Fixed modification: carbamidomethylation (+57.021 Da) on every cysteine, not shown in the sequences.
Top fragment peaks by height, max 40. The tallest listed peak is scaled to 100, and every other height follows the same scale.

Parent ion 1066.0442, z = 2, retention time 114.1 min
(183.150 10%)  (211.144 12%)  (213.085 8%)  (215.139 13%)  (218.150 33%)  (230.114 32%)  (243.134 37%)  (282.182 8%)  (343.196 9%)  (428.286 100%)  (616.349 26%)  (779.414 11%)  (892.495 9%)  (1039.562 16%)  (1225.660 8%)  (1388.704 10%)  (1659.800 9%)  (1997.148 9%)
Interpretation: LETQGDVYSVFLYGMPIAK
Conf.: 99%
Modified residues: none | Molecular formula: C99H151N21O29S | Theoretical neutral mass: 2130.0707 Da | Mass error: +1.5 ppm | Matched intensity: 88% | Bond coverage: 8 of 18 | Observed mass: 2130.074 Da | Order not shown by the fragments: L1-E2, T3-Y8, S9-V10, G14-M15, P16-I17, A18-K19
Interpreted peaks: 183.150 internal PI-CO, 211.144 internal PI, 215.139 a2, 218.150 y2, 230.114 internal TQ, 243.134 b2, 282.182 internal PIA, 428.286 y4, 616.349 y6, 779.414 y7, 892.495 y8, 1039.562 y9, 1225.660 y11

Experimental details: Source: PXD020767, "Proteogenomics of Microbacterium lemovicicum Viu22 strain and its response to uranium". Sampled organism(s): Microbacterium sp. LEw-1055. Experimental condition: strain: Viu22. Proteolytic enzyme: trypsin. Note that the instrument was Q Exactive HF.